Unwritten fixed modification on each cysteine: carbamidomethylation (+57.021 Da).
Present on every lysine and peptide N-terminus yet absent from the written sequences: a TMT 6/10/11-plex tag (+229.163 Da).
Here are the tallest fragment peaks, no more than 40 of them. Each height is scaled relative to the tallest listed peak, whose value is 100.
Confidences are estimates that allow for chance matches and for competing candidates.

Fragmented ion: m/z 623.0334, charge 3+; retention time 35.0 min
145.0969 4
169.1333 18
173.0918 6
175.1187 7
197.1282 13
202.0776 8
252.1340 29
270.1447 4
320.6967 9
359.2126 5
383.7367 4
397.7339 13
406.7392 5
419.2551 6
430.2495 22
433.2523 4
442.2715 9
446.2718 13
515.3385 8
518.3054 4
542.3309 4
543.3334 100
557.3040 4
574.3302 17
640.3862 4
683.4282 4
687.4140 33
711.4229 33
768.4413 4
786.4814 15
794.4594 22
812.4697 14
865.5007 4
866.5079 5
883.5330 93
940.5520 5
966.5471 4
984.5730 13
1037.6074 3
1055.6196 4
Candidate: EALPATATPVLQGITR 99%
Mods: only the fixed ones | Formula: C80[13C]4H144N21[15N]O25 | Calculated mass: 1866.0778 Da | Mass error: +0.3 ppm | Explained intensity: 87% | Bond coverage: 12 of 15 | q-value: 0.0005 | Residues the ladder does not order: A7-T8, G13-T15
Ions assigned:
- b3+, 543.33
- y8+, 883.53
- y6+, 687.41
- b5+, 711.42
- int. PAT-H2O, 252.13
- b2+, 430.25
- b6-H2O+, 794.46
- int. PV-CO, 169.13
- y5+, 574.33
- y7+, 786.48
- b6+, 812.47
- int. PV, 197.13
- y4+, 446.27
- y8++, 442.27
- a3+, 515.34
- y1+, 175.12
- int. AT, 173.09
- b1+, 359.21
- y8-NH3+, 866.51
- y10+, 1055.62
- b7-H2O+, 865.50
- b4+, 640.39
- y5-NH3+, 557.30
- int. AT-CO, 145.10
- a5+, 683.43
- b8-H2O+, 966.55
- int. PAT, 270.14
- y10-H2O+, 1037.61

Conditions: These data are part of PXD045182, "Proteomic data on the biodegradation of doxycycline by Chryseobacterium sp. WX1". The sample originates from Chryseobacterium sp. P567. Peptides were generated by digestion with trypsin. Instrument = Orbitrap Exploris 480; fragmentation = HCD.